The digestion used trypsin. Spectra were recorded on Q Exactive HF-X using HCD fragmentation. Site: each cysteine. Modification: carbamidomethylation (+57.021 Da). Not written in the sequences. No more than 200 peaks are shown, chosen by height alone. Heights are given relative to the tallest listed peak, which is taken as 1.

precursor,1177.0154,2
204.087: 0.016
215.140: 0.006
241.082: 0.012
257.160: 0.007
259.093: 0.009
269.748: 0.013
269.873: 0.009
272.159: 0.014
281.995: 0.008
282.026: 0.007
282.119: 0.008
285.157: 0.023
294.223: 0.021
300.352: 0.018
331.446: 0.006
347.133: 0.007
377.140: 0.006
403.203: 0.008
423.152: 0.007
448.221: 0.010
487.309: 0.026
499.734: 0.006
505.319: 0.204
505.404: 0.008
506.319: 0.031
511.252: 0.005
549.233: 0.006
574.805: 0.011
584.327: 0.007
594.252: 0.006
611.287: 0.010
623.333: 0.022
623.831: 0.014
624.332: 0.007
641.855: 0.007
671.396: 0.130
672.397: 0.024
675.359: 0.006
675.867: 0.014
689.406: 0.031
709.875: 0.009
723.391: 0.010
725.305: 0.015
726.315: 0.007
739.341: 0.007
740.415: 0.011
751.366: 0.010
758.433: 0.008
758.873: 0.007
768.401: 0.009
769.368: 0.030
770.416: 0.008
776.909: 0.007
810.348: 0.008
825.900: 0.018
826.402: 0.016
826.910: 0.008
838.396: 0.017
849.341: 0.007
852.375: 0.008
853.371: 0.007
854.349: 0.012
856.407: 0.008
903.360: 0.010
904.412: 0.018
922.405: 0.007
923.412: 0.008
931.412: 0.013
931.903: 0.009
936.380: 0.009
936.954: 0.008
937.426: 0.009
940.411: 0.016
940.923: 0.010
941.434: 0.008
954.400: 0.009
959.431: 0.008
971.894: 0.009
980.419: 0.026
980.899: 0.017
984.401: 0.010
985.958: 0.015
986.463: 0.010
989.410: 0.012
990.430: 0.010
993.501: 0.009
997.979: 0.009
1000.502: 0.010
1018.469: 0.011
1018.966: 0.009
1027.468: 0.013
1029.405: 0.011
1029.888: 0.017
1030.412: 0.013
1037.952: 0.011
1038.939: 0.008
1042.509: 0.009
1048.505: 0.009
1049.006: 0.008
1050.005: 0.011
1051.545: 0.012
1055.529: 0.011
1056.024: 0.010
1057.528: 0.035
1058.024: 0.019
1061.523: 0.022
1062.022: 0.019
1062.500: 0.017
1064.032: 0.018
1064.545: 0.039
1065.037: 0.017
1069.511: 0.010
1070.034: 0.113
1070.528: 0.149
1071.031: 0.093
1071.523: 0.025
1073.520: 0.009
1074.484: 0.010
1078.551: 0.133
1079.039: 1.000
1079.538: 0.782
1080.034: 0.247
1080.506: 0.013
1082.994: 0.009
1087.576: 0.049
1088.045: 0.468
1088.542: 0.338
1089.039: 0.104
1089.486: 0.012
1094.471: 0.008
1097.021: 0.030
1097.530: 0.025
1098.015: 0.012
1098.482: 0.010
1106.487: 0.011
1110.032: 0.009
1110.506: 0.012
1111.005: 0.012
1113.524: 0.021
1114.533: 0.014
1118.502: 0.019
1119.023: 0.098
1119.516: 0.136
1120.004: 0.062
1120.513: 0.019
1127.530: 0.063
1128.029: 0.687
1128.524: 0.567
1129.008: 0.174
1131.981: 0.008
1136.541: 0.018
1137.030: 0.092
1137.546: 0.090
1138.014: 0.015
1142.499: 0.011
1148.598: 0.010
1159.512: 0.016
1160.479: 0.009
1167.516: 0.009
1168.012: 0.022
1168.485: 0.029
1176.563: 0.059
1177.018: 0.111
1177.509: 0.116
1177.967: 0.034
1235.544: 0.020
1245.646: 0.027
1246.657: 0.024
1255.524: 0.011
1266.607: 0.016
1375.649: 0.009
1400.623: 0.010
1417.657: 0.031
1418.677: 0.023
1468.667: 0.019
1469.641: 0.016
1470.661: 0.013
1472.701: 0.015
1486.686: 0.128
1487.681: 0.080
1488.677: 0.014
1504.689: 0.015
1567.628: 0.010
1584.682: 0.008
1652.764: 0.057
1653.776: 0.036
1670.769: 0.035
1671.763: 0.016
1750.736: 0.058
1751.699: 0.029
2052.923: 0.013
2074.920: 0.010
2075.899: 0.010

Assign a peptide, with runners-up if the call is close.
GNIYYQSYEHR[+6.0201]S[+79.9663]PS[+79.9663]PNIR[+6.0201] (0.99)

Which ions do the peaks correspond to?
294.223  y2
505.319  y4
769.368  y6
936.380  y7
1098.482  y8
1235.544  y9
285.157  b3
448.221  b4
611.287  b5
739.341  b6
1255.524  b10
1417.657  b11
1584.682  b12
1030.412  b16++
487.309  y4-H2O
671.396  y6-H3PO4
751.366  y6-H2O
838.396  y7-H3PO4
1000.502  y8-H3PO4
1266.607  y10-H3PO4
758.873  y12-H3PO4++
904.412  y14-H3PO4++
985.958  y15-H3PO4++
1042.509  y16-H3PO4++
594.252  b5-NH3
1400.623  b11-NH3
1486.686  b12-H3PO4
1567.628  b12-NH3
1750.736  b14-H3PO4
2074.920  b17-H3PO4
1037.952  b17-H3PO4++
257.160  a3
1128.029  prec-H3PO4++
1168.012  prec-H2O++
1168.485  prec-NH3++
1177.018  prec++
506.319  y4 isotope
672.397  y6-H3PO4 isotope
986.463  y15-H3PO4++ isotope
1128.524  prec-H3PO4++ isotope
1487.681  b12-H3PO4 isotope
1488.677  b12-H3PO4 2nd isotope